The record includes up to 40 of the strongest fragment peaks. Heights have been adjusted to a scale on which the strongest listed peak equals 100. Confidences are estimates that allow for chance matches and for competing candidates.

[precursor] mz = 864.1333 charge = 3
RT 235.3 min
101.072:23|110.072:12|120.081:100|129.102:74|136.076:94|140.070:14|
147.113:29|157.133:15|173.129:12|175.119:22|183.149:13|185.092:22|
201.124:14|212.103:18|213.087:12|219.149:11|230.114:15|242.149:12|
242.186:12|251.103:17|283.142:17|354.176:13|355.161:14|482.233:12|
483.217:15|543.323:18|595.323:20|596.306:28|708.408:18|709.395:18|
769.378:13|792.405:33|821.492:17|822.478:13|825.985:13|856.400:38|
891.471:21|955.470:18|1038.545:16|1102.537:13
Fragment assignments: 147.113 y1, 769.378 y7, 856.400 y8, 955.470 y9, 1102.537 y10, 230.114 b2, 129.102 y1-18, 242.186 y2-18, 792.405 y8-64, 891.471 y9-64, 1038.545 y10-64, 212.103 b2-18, 213.087 b2-17, 283.142 b3-18, 354.176 b4-18, 355.161 b4-17, 482.233 b5-18, 483.217 b5-17, 595.323 b6-18, 596.306 b6-17, 708.408 b7-18, 709.395 b7-17, 821.492 b8-18, 822.478 b8-17, 101.072 a1, 173.129 internal IS-28, 201.124 internal IS, 242.149 internal QL, 251.103 internal SY, 120.081 imm. F, 136.076 imm. Y
Putative IDs:
* QTAAQLILKAISSYFVSTM[Oxidation]SSSIK	high
Formula: C115H192N28O37S; Calculated monoisotopic mass: 2589.3724 Da; Precursor mass error: +2.2 ppm; Explained intensity: 85%; Stretches of unproven order: Q1-T2, A3-Y14, T18-I23

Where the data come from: Derived from Homo sapiens. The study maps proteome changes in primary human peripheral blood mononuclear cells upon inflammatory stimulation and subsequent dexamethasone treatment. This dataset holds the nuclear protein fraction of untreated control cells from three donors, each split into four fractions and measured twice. Conditions of this sample: material: peripheral blood mononuclear cells; treatment: untreated control; extract: nuclear proteins; method: Q Exactive LC-MS/MS. The protein sample was treated with trypsin for digestion. Fragmentation used: HCD.